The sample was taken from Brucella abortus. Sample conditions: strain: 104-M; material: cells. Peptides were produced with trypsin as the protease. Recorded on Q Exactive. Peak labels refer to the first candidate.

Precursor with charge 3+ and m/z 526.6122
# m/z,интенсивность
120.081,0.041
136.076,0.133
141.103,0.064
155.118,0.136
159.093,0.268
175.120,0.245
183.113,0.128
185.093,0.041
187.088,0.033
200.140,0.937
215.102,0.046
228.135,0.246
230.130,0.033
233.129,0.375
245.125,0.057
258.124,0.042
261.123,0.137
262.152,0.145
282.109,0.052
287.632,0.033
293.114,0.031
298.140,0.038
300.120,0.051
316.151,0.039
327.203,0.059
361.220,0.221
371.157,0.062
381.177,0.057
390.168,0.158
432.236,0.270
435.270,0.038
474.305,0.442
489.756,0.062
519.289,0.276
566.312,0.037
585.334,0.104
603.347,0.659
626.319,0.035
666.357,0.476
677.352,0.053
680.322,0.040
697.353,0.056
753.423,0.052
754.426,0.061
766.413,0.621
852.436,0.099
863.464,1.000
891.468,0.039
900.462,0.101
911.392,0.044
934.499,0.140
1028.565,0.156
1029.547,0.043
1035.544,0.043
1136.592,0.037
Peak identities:
  863.46 y7
  200.14 a2
  603.35 y5
  766.41 y6
  474.31 y4
  233.13 int PY-CO
  432.24 y7^2
  228.14 b2
  175.12 y1
  361.22 y3
  390.17 int PYE
  262.15 y2
  934.50 y8
  261.12 int PY
  136.08 imm Y
  585.33 y5-H2O
  327.20 b3
  245.13 y2-NH3
  697.35 b7-H2O
  215.10 int VD
  1035.54 y9
  316.15 int VDT
  298.14 int VDT-H2O
  1136.59 y10
  626.32 y11^2
  293.11 int YE
Assignment: NIVDTTAPYELVSR
Conf.: high
Lower-ranked matches: n/a
Modifications: none; Monoisotopic mass: 1576.8097 Da; Bonds covered: 12 of 13; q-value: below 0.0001; Protein: UDP-N-acetylglucosamine 1-carboxyvinyltransferase (murA, Q57F97); Position in protein: 87-100; Species: Brucella abortus; Measured neutral mass: 1576.815 Da; Stretches of unproven order: N1-I2